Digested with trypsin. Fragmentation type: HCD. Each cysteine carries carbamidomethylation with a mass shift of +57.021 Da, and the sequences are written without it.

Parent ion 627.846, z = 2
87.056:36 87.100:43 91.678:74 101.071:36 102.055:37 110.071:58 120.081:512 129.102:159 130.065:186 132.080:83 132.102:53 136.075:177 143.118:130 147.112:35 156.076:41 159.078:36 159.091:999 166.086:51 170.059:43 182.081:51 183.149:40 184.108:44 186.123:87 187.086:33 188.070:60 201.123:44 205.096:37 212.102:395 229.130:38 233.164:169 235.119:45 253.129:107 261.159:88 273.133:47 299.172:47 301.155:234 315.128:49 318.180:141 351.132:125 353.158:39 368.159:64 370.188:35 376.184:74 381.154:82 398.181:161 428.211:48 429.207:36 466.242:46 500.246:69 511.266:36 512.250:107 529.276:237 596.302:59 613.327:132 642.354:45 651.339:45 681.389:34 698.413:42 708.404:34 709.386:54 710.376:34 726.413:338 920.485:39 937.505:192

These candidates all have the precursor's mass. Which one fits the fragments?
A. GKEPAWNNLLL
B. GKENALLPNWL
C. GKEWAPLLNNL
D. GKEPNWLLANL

GKENALLPNWL, option B.

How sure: almost certain, 99%
Labelled peaks:
* 87.056 = immonium N
* 102.055 = immonium E
* 132.102 = y1
* 159.091 = immonium W
* 186.123 = b2
* 299.172 = internal NAL
* 315.128 = internal ENA
* 318.180 = y2
* 398.181 = internal PNW
* 428.211 = internal ENAL
* 429.207 = b4
* 500.246 = b5
* 511.266 = y4-H2O
* 512.250 = y4-NH3
* 529.276 = y4
* 596.302 = b6-NH3
* 613.327 = b6
* 642.354 = y5
* 698.413 = a7
* 708.404 = b7-H2O
* 709.386 = b7-NH3
* 726.413 = b7
* 920.485 = b9-NH3
* 937.505 = b9